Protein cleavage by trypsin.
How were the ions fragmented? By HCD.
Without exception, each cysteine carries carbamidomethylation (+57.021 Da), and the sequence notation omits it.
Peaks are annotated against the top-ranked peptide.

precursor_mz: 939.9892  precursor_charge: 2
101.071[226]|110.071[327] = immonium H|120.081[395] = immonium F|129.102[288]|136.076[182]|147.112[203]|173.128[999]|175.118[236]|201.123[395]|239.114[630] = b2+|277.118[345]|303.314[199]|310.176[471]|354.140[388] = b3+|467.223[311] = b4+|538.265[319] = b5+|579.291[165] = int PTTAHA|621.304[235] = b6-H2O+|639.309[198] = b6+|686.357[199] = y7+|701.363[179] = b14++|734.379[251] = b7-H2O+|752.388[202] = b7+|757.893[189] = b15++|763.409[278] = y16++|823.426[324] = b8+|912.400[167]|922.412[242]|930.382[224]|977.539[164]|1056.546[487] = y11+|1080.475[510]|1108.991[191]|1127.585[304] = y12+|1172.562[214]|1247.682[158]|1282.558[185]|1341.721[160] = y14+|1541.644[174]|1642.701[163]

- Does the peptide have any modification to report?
  No reportable modification.

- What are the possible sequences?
  THDLATIAPTTAHALAGAF
How sure: 99%